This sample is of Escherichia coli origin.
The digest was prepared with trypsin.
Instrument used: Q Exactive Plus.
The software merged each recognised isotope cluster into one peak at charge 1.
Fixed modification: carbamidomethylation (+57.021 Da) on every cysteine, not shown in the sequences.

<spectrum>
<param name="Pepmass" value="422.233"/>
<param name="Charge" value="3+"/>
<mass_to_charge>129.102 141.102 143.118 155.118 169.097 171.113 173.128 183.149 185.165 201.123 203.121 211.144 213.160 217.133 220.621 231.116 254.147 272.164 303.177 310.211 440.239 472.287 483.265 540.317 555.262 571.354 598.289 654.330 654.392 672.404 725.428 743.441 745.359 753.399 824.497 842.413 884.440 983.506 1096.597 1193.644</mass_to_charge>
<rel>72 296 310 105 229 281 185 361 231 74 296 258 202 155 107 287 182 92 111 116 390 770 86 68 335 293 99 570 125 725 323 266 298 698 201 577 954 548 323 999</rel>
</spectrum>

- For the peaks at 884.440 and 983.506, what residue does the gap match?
  A gap of 99.066 fits valine (V), residue mass 99.068.

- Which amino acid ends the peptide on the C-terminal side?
  Arginine, i.e. R.

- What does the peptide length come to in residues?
  The peptide has 11 residues.

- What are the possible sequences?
    APLVMVVDHQR [confident, 99%]

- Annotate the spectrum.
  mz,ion
1193.644,y10
884.440,y7
753.399,y6
654.330,y5
983.506,y8
440.239,y3
183.149,internal-PL-CO
555.262,y4
1096.597,y9
141.102,a2
203.121,internal-VM-CO
231.116,internal-VM
211.144,internal-PL
185.165,internal-LV-CO
169.097,b2
213.160,internal-LV
310.211,internal-PLV
303.177,y2
220.621,y3(2+)
540.317,internal-PLVMV

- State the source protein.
  NADH-quinone oxidoreductase subunit G (nuoG, Q8XCX2), residues 587 to 597.

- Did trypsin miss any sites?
  Zero.

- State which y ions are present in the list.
  y2, y3, y4, y5, y6, y7, y8, y9 and y10.